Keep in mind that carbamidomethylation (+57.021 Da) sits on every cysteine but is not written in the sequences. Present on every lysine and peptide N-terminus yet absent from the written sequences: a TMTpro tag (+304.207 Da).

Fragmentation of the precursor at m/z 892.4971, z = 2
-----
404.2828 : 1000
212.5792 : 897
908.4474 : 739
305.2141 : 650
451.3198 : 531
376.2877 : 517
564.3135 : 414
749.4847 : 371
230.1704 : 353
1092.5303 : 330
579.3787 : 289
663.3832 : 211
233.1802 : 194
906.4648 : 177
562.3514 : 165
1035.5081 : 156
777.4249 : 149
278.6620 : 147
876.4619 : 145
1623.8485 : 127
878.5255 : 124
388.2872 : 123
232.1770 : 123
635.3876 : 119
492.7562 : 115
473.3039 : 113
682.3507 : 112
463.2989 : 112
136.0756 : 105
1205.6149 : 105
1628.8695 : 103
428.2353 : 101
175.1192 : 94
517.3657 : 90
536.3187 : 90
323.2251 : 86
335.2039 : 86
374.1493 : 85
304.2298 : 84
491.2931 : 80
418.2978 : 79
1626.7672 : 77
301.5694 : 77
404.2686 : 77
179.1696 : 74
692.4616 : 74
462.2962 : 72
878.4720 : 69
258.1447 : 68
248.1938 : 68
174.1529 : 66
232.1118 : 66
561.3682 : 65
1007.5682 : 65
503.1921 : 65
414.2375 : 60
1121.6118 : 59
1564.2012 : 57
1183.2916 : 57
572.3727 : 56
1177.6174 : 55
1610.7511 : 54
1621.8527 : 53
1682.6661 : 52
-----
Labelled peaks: 305.2141 whole tag, 374.1493 int. CVN, 376.2877 a1+, 404.2828 b1+, 451.3198 y1+, 503.1921 int. CVNE, 536.3187 a2+, 561.3682 y2-H2O+, 562.3514 y2-NH3+, 564.3135 b2+, 579.3787 y2+, 635.3876 a3+, 663.3832 b3+, 682.3507 y9-NH3++, 692.4616 y3+, 749.4847 y4+, 777.4249 b4+, 878.4720 a5+, 878.5255 y5+, 906.4648 b5+, 1007.5682 y6+, 1035.5081 b6+, 1092.5303 b7+, 1121.6118 y7+, 1177.6174 a8+, 1205.6149 b8+
Candidates:
1. VCVNEEGIQK (prob. 99%)
Molecular formula: C64[13C]14H132N16[15N]4O24S | Calculated mass: 1782.9795 Da | Error: +0.1 ppm | Matched intensity: 54% | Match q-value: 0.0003 | Source protein: Dihydroxyacetone phosphate acyltransferase (Gnpat, Q9ES71) | Location: 136-145 | Neutral mass: 1782.980 Da | Order not shown by the fragments: none

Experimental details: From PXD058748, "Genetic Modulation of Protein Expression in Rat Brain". Material from Rattus norvegicus was analysed. Sample details: material: whole brain. The digestion used trypsin. Instrument: Orbitrap Fusion (fragmentation by HCD).